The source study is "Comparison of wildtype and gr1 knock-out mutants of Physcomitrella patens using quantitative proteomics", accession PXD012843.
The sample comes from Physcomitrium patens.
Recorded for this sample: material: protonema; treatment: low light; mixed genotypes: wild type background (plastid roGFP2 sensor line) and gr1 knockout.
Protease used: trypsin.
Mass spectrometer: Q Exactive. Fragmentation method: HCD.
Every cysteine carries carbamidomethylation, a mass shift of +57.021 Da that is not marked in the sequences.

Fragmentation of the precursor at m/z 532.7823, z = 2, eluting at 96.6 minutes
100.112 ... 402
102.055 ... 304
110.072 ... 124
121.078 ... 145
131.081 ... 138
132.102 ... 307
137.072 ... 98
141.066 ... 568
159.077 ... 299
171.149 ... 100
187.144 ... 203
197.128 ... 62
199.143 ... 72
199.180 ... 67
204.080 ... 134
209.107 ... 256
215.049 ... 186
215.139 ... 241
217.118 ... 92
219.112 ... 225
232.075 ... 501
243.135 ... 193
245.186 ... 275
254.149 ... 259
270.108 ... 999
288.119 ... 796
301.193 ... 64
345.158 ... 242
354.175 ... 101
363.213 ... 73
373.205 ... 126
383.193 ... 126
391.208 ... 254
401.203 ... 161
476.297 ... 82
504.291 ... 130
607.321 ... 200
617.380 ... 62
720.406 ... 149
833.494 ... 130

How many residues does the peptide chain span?
Length: 10 residues.

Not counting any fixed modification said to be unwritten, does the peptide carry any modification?
No, none.

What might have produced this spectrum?
ACLIGPVHPT
Chance of being right: 99%

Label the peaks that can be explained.
102.055 y1-H2O, 110.072 immonium H, 204.080 a2, 217.118 y2, 232.075 b2, 254.149 internal GPV, 345.158 b3, 354.175 y3, 391.208 internal GPVH, 607.321 y6, 720.406 y7, 833.494 y8

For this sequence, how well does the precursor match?
From the calculated m/z, 532.7815, an error of +1.5 ppm follows.